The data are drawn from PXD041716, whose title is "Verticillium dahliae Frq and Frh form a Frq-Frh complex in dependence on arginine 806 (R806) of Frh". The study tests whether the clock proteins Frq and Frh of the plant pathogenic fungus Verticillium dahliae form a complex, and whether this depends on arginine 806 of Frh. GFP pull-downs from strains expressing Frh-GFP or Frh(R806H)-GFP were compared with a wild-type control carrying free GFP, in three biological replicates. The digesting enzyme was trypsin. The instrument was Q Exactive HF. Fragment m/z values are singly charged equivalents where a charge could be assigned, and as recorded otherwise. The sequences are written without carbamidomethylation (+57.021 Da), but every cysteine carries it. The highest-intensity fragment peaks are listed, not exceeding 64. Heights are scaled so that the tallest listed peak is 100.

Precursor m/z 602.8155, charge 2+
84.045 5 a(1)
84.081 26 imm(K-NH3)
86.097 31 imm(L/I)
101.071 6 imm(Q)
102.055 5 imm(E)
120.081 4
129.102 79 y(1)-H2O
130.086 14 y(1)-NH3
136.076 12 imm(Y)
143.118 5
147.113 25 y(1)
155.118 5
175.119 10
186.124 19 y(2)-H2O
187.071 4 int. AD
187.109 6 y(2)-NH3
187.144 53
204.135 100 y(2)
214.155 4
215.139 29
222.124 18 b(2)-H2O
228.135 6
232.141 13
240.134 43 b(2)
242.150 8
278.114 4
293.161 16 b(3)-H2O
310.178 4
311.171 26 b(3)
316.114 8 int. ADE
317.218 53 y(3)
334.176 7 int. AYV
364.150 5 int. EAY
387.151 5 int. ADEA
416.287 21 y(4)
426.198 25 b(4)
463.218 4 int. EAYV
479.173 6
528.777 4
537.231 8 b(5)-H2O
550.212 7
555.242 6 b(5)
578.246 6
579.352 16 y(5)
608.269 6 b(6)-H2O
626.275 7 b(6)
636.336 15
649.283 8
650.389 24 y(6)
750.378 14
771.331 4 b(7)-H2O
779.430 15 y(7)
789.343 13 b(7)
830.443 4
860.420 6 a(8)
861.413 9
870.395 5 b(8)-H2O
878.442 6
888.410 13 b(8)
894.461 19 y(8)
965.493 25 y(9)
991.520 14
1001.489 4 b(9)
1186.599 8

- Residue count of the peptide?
  It contains 11 residues.

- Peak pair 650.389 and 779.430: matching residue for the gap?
  Observed 129.041, residue mass 129.043, matched to glutamate (E).

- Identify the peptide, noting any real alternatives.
  [Gln->pyro-Glu]-QKADEAYVIGK
Confidence: confident

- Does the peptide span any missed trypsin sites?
  Missed cleavage count: 1; located after K2.